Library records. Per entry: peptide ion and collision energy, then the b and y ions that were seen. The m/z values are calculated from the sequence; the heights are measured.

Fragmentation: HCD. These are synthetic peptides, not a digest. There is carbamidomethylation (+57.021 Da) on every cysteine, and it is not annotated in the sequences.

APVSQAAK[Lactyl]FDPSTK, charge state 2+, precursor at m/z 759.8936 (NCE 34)
(147.1128 0.112) (y_1)
(169.0972 0.376) (b_2)
(248.1605 0.107) (y_2)
(268.1656 0.112) (b_3)
(335.1925 0.059) (y_3)
(355.1976 0.063) (b_4)
(432.2453 1.000) (y_4)
(483.2505 0.095) (y_8++)
(483.2562 0.095) (b_5)
(547.2722 0.110) (y_5)
(554.2933 0.089) (b_6)
(625.3304 0.045) (b_7)
(694.3406 0.133) (y_6)
(724.3750 0.023) (y_13++)
(825.4465 0.047) (b_8)
(894.4567 0.124) (y_7)
(965.4938 0.255) (y_8)
(1036.5310 0.265) (y_9)
(1087.5419 0.061) (b_10)
(1164.5895 0.072) (y_10)
(1251.6216 0.337) (y_11)
(1350.6899 0.089) (y_12)

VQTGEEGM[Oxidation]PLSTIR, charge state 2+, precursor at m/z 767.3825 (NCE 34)
(175.1190 0.251) (y_1)
(228.1343 0.633) (b_2)
(288.2030 0.044) (y_2)
(329.1819 0.098) (b_3)
(389.2507 0.120) (y_3)
(476.2827 0.214) (y_4)
(589.3668 0.034) (y_5)
(603.2952 0.020) (y_11++)
(653.8190 0.025) (y_12++)
(686.4196 1.000) (y_6)
(833.4550 0.064) (y_7)
(890.4764 0.293) (y_8)
(1019.5190 0.207) (y_9)
(1148.5616 0.076) (y_10)
(1205.5830 0.268) (y_11)
(1306.6307 0.559) (y_12)

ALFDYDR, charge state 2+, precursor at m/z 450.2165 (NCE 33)
(175.1190 0.715) (y_1)
(185.1284 0.336) (b_2)
(290.1459 0.057) (y_2)
(453.2092 0.702) (y_3)
(568.2361 0.495) (y_4)
(715.3046 1.000) (y_5)

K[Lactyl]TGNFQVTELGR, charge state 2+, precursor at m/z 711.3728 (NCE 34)
(175.1190 0.491) (y_1)
(232.1404 0.208) (y_2)
(302.1711 0.277) (b_2)
(345.2245 0.268) (y_3)
(359.1925 0.067) (b_3)
(473.2354 0.127) (b_4)
(474.2671 0.177) (y_4)
(575.3148 0.485) (y_5)
(620.3038 0.112) (b_5)
(674.3832 0.441) (y_6)
(802.4418 0.402) (y_7)
(847.4308 0.046) (b_7)
(949.5101 0.442) (y_8)
(1063.5531 0.232) (y_9)
(1120.5746 1.000) (y_10)
(1221.6222 0.485) (y_11)

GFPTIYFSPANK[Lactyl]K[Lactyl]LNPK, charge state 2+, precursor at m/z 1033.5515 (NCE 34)
(147.1128 0.682) (y_1)
(244.1656 0.672) (y_2)
(358.2085 0.436) (y_3)
(471.2926 0.345) (y_4)
(671.4086 0.526) (y_5)
(1153.6576 0.959) (y_9)
(1240.6896 1.000) (y_10)
(1387.7579 0.685) (y_11)
(1550.8213 0.645) (y_12)

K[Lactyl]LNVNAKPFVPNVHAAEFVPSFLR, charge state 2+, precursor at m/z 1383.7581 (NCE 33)
(175.1190 0.066) (y_1)
(288.2030 0.025) (y_2)
(314.2074 0.051) (b_2)
(435.2714 0.015) (y_3)
(522.3035 0.016) (y_4)
(619.3562 0.391) (y_5)
(712.3988 0.020) (b_6)
(718.4246 0.088) (y_6)
(792.4201 0.110) (y_14++)
(841.9543 0.014) (y_15++)
(865.4930 0.192) (y_7)
(964.0149 0.041) (y_17++)
(994.5356 0.086) (y_8)
(1065.5728 0.172) (y_9)
(1136.6099 0.199) (y_10)
(1166.6261 0.013) (b_21++)
(1273.6688 0.257) (y_11)
(1372.7372 0.059) (y_12)
(1486.7802 0.033) (y_13)
(1583.8329 1.000) (y_14)
(1682.9012 0.089) (y_15)
(1829.9697 0.049) (y_16)
(1927.0225 0.667) (y_17)

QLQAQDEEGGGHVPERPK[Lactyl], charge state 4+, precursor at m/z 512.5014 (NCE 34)
(110.0706 0.834) (y_1++)
(242.1499 0.474) (b_2)
(349.6952 0.053) (y_5++)
(370.2085 0.842) (b_3)
(441.2456 0.579) (b_4)
(472.2878 0.059) (y_3)
(524.7803 0.092) (y_9++)
(553.2911 0.389) (y_10++)
(569.3042 0.172) (b_5)
(617.8124 0.259) (y_11++)
(682.3337 0.292) (y_12++)
(684.3311 0.660) (b_6)
(698.3832 1.000) (y_5)
(739.8472 0.454) (y_13++)
(797.4516 0.175) (y_6)
(839.3950 0.454) (y_15++)

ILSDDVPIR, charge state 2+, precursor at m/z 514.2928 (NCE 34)
(175.1190 0.209) (y_1)
(227.1754 0.140) (b_2)
(288.2030 0.033) (y_2)
(314.2074 0.011) (b_3)
(385.2558 0.165) (y_3)
(401.2087 0.021) (y_7++)
(484.3242 0.391) (y_4)
(599.3511 0.175) (y_5)
(714.3781 0.096) (y_6)
(801.4101 1.000) (y_7)
(914.4942 0.236) (y_8)

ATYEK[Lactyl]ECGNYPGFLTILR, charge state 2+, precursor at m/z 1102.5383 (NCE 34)
(173.0921 0.048) (b_2)
(175.1190 0.332) (y_1)
(288.2030 0.203) (y_2)
(401.2871 0.068) (y_3)
(465.1980 0.073) (b_4)
(502.3347 0.187) (y_4)
(615.4188 0.128) (y_5)
(762.4872 0.050) (y_6)
(819.5087 0.053) (y_7)
(916.5615 1.000) (y_8)
(1079.6248 0.303) (y_9)
(1193.6677 0.087) (y_10)
(1250.6892 0.291) (y_11)

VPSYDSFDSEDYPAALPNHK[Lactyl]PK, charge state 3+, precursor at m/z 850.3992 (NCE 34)
(147.1128 0.775) (y_1)
(197.1284 0.321) (b_2)
(244.1656 0.501) (y_2)
(284.1605 0.156) (b_3)
(444.2816 0.166) (y_3)
(447.2238 0.168) (b_4)
(562.2507 0.190) (b_5)
(792.4363 1.000) (y_6)
(905.5203 0.226) (y_7)
(911.3781 0.314) (b_8)
(1047.5946 0.388) (y_9)
(1144.6473 0.464) (y_10)
(1242.4797 0.590) (b_11)

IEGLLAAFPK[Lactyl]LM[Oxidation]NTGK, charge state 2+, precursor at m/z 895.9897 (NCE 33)
(147.1128 0.129) (y_1)
(204.1343 0.064) (y_2)
(243.1339 0.428) (b_2)
(300.1554 1.000) (b_3)
(413.2395 0.309) (b_4)
(566.2603 0.135) (y_5)
(679.3444 0.119) (y_6)
(912.5189 0.646) (b_9)
(976.5132 0.915) (y_8)
(1123.5817 0.329) (y_9)
(1194.6188 0.316) (y_10)
(1265.6559 0.294) (y_11)
(1378.7399 0.088) (y_12)

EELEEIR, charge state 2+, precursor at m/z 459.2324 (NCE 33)
(175.1190 0.557) (y_1)
(259.0925 0.179) (b_2)
(288.2030 0.505) (y_2)
(330.1898 0.034) (y_5++)
(372.1765 0.068) (b_3)
(417.2456 0.519) (y_3)
(546.2882 1.000) (y_4)
(659.3723 0.526) (y_5)
(788.4149 0.077) (y_6)

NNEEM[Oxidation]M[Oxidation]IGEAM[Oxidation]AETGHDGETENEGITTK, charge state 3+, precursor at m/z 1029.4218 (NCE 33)
(147.1128 0.557) (y_1)
(248.1605 0.265) (y_2)
(349.2082 1.000) (y_3)
(462.2922 0.234) (y_4)
(519.3137 0.440) (y_5)
(762.3992 0.264) (y_7)
(794.8579 0.282) (y_15++)
(894.8978 0.343) (y_17++)
(1178.5536 0.599) (y_11)
(1293.5804 0.377) (y_12)
(1430.6394 0.463) (y_13)
(1487.6609 0.534) (y_14)
(1588.7085 0.367) (y_15)